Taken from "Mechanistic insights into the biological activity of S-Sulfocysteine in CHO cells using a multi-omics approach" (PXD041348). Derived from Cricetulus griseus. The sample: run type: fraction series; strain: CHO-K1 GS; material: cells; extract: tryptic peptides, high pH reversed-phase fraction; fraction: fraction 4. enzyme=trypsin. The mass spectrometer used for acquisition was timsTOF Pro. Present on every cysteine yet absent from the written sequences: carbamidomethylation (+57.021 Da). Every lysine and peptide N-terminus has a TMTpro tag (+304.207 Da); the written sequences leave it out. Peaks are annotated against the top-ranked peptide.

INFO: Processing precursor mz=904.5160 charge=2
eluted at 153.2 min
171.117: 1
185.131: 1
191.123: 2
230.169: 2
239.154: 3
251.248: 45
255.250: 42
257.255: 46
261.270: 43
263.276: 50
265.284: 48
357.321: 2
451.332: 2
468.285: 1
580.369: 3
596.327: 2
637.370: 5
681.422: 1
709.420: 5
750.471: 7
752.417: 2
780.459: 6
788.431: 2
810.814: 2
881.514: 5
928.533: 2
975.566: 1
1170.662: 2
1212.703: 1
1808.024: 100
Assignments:
  468.285 b1
  580.369 y2
  596.327 b3
  709.420 b4
  750.471 y4
  780.459 b5
  881.514 y5
  1212.703 y8
  1808.024 p
Top candidate: YGALAFMLGEK
Reliability: 90%
Modifications: only the fixed ones
Elemental formula: C72[13C]14H136N14[15N]4O21S
Calculated monoisotopic mass: 1807.0199 Da
Precursor error: -1.4 ppm
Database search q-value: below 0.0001
Measured neutral mass: 1807.017 Da